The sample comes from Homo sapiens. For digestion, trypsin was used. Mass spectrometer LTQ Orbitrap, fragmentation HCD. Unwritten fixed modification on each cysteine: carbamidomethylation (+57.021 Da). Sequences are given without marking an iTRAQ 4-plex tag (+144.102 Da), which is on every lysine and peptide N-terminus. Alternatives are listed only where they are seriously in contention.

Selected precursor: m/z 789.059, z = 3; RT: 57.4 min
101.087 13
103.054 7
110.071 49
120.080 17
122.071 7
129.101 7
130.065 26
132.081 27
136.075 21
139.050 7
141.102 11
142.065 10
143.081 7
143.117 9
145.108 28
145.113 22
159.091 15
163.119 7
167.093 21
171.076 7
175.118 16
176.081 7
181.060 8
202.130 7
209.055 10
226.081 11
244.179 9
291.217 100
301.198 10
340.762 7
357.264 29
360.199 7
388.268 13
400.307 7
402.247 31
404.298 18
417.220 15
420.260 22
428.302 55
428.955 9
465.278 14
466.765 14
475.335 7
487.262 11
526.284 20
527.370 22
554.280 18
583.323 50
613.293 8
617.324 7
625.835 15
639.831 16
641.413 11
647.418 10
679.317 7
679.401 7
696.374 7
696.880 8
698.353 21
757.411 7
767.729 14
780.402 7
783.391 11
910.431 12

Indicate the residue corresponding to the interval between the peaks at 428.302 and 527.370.
It works out to 99.068, which fits valine (V) (residue mass 99.068).

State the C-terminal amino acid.
That is lysine (K).

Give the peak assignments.
y1	291.217
y2	420.260
y3	583.323
y4	698.353
b1	244.179
b2	357.264
b3	428.302
b4	527.370
b5	641.413
b10^2+	639.831
b11^2+	696.374
y2-H2O	402.247
y6-CH4SO	910.431
a3	400.307
p-CH4SO^3+	767.729
p-NH3^3+	783.391
Imm-H	110.071
Imm-Y	136.075
b11^2+ isotope	696.880

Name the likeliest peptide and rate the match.
- VLAVNQENEHLM(+15.99)EDYEK [99%]

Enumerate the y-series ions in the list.
y1, y2, y3 and y4.

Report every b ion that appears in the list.
b1, b2, b3, b4, b5, b10 and b11.

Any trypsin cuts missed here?
Zero missed sites.

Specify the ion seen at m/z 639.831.
You are looking at b10^2+ at m/z 639.831, which corresponds to the first 10 residues (VLAVNQENEH), charge 2+.